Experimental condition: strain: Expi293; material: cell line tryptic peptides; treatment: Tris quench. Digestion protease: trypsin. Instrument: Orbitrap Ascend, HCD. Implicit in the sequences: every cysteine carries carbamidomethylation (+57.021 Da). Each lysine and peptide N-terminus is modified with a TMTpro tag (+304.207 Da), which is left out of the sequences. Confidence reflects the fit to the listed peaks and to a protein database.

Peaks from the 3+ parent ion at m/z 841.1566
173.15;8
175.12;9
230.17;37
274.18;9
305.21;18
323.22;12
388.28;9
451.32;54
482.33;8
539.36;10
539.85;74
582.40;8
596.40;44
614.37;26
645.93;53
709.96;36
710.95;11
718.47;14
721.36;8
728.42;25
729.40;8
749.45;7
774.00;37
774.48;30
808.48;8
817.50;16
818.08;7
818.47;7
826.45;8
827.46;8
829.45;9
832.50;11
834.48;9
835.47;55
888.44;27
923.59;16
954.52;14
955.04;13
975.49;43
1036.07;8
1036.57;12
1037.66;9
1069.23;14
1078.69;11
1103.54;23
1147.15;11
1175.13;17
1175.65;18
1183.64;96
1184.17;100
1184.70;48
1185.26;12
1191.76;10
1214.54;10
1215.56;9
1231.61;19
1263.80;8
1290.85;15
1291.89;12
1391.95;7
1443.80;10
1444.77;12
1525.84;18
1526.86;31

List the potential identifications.
KLLDLVQQSCNYK
Est. probability: 99%
Alternatives: none close

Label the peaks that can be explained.
y1 451.32, y2 614.37, y3 728.42, y4 888.44, y5 975.49, y6 1103.54, y7 1231.61, b3²⁺ 482.33, b4 1078.69, b4²⁺ 539.85, b5²⁺ 596.40, b6 1290.85, b6²⁺ 645.93, b7²⁺ 709.96, b8²⁺ 774.00, b9²⁺ 817.50, b12²⁺ 1036.07, b9-H2O²⁺ 808.48, prec-NH3³⁺ 835.47, tag ion 305.21, b12²⁺+i 1036.57